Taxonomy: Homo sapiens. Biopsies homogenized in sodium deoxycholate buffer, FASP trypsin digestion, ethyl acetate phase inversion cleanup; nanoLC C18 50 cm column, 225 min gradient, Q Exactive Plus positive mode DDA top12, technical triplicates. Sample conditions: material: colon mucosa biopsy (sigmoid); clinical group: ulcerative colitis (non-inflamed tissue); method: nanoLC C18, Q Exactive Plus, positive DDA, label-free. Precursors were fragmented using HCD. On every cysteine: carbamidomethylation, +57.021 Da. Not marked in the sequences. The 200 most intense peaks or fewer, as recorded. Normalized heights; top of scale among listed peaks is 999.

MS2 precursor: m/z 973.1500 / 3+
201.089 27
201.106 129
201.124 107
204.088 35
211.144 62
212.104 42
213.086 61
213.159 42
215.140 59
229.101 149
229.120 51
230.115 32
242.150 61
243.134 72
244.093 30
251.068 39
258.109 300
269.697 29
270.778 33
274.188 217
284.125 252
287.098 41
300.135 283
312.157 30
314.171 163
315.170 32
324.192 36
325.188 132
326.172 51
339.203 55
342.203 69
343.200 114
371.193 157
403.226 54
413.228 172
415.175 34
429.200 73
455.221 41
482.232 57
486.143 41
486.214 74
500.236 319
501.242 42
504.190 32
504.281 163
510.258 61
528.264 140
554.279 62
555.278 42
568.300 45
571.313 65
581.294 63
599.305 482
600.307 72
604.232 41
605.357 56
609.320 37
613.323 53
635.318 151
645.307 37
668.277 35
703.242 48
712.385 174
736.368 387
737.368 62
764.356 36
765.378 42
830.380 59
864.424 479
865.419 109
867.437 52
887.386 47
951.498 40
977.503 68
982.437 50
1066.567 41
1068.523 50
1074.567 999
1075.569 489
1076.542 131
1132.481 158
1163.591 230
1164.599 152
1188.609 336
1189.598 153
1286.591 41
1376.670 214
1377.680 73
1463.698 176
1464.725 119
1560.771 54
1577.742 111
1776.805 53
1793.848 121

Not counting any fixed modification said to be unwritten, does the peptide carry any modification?
No modifications to list.

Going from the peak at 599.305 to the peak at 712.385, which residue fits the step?
For a gap of 113.080, the match is leucine or isoleucine (L/I), with residue mass 113.084.

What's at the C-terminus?
Arginine, written R.

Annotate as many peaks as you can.
* 274.188 = y2+ +VR
* 403.226 = y3+ +E
* 504.281 = y4+ +T
* 635.318 = y5+ +M
* 736.368 = y6+ +T
* 864.424 = y7+ +Q
* 977.503 = y8+ +I
* 1074.567 = y9+ +P
* 1188.609 = y10+ +N
* 1376.670 = y12+ +GM
* 1463.698 = y13+ +S
* 1577.742 = y14+ +N
* 258.109 = b3+ +ADA
* 371.193 = b4+ +L
* 500.236 = b5+ +E
* 599.305 = b6+ +V
* 712.385 = b7+ +I
* 1776.805 = y16-NH3+
* 482.232 = b5-H2O+
* 581.294 = b6-H2O+
* 230.115 = a3+
* 343.200 = a4+
* 571.313 = a6+
* 201.106 = int PM-CO
* 201.124 = int LS
* 211.144 = int IP
* 212.104 = int NP
* 213.159 = int VI
* 215.140 = int LE-CO
* 229.101 = int PM
* 229.120 = int EV
* 242.150 = int IQ
* 243.134 = int LE
* 244.093 = int EN
* 314.171 = int ALE
* 324.192 = int LEV-H2O
* 325.188 = int NPI
* 339.203 = int PIQ
* 342.203 = int LEV
* 429.200 = int DALE
* 501.242 = b5+ iso1
* 600.307 = b6+ iso1
* 737.368 = y6+ iso1
* 1075.569 = y9+ iso1
* 1377.680 = y12+ iso1

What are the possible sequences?
ADALEVIPMALSENSGMNPIQTMTEVR
Chance of being right: 99%

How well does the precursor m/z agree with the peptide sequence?
Calculated m/z: 973.1416; error: +8.6 ppm.

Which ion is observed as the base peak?
Ion: y9+. m/z: 1074.567. Corresponds to the last 9 residues (PIQTMTEVR), charge 1+.